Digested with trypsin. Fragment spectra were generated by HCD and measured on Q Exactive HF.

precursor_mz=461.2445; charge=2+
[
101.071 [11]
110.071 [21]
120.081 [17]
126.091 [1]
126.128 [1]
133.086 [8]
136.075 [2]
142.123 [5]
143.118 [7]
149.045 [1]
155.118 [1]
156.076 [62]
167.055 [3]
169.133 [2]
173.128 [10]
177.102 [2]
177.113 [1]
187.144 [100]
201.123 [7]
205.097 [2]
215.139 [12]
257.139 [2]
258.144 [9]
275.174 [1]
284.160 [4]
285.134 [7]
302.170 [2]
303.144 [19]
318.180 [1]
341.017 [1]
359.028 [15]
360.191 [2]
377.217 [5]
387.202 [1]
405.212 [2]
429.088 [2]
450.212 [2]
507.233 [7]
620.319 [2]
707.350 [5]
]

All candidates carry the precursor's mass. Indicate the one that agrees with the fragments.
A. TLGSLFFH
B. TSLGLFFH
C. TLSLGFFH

Answer: C
Matching b and y ions: 5 for A, 5 for B and 8 for C.

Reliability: confident
Assigned peaks: 156.08 y1+; 303.14 y2+; 450.21 y3+; 507.23 y4+; 620.32 y5+; 707.35 y6+; 215.14 b2+; 302.17 b3+; 285.13 y2-H2O+; 284.16 b3-H2O+; 187.14 a2+; 173.13 int LS-CO; 177.10 int GF-CO; 201.12 int LS; 205.10 int GF; 258.14 int SLG; 318.18 int LGF; 405.21 int SLGF; 110.07 imm H; 120.08 imm F